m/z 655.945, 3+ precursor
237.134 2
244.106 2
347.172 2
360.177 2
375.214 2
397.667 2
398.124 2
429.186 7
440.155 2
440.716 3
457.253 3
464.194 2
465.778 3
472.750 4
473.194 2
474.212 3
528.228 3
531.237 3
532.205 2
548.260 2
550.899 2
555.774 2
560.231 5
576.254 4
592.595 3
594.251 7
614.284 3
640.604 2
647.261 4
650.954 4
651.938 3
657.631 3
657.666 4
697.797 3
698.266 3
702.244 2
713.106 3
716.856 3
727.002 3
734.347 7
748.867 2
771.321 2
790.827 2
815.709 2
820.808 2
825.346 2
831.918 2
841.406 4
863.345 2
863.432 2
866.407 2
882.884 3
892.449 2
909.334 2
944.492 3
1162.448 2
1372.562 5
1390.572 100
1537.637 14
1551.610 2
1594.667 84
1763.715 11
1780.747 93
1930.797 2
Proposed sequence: GQWGFPNC[Carbamidomethyl]RPC[Carbamidomethyl]VC[Carbamidomethyl]N[Deamidated]GR
Confidence: fairly confident, 85%
Runners-up: none found
Modified residues: carbamidomethylation on C8, carbamidomethylation on C11, carbamidomethylation on C13 and deamidation on N14
Elemental formula: C81H120N28O24S3
Calculated monoisotopic mass: 1964.8192 Da
Share of listed intensity explained: 72%
Protein: Laminin subunit beta-2 (Lamb2, Q61292)
Protein positions: 868-883
Annotated peaks: int(WG) 244.106 | b4 429.186 | a5 548.260 | b5 576.254 | y14^3 594.251 | y10^2 647.261 | y7 863.345 | y9-NH3 1162.448 | y11 1390.572 | y12 1537.637 | y13 1594.667 | y14-NH3 1763.715 | y14 1780.747

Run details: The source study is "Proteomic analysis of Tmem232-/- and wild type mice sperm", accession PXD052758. The sample comes from Mus musculus. Conditions of this sample: material: sperm from caudal epididymis; time: 8 weeks old; multiplexed genotypes: Tmem232 knockout and wild type. Digestion protease: trypsin. Data were collected on timsTOF Pro. These are deconvoluted peaks, so an ion of higher charge, the precursor included, can appear at its 1+ m/z.